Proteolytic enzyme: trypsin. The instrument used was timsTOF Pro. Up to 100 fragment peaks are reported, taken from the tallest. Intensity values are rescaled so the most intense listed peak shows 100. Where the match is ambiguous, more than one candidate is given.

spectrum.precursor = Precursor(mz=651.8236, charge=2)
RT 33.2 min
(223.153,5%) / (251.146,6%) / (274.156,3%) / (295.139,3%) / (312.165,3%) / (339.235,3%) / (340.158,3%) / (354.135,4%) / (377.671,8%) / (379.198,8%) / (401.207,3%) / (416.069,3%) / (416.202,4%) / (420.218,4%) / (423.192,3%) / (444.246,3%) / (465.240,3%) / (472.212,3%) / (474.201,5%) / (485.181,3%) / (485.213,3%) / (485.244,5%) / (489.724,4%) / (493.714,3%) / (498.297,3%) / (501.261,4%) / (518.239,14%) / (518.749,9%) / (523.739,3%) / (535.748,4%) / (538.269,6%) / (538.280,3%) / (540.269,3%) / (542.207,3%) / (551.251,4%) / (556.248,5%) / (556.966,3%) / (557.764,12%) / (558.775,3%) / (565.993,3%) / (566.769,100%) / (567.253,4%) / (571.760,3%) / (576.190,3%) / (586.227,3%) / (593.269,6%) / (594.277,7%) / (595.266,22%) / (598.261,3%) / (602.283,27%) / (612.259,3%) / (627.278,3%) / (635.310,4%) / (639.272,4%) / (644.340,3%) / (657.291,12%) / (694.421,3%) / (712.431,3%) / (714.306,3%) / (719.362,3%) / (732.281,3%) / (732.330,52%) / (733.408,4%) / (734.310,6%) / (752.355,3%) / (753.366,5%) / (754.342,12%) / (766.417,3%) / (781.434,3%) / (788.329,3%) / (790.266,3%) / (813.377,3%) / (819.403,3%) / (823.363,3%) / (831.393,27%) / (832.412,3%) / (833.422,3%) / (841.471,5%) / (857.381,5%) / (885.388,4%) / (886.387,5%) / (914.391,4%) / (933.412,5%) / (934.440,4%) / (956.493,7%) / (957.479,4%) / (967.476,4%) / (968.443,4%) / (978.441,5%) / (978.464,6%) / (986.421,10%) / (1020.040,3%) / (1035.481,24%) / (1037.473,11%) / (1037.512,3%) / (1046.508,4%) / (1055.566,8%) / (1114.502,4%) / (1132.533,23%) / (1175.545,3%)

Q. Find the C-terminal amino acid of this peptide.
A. K (lysine).

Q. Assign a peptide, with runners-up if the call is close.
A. VAPGFVHTDMTK (0.99)

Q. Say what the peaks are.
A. 566.769 y10^2+, 732.330 y6, 602.283 y11^2+, 831.393 y7, 1035.481 y9, 1132.533 y10, 595.266 y5, 518.239 y9^2+, 557.764 y10-18^2+, 1037.473 b10-18, 379.198 y3, 978.464 y8, 538.269 int. PGFVH, 485.244 int. FVHT, 416.202 y7^2+, 354.135 int. HTD, 489.724 y8^2+, 1114.502 y10-18, 813.377 y7-18, 714.306 y6-18

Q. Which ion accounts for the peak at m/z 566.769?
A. The peak at m/z 566.769 is assigned to y10^2+, which represents the last 10 residues (PGFVHTDMTK), charge 2+.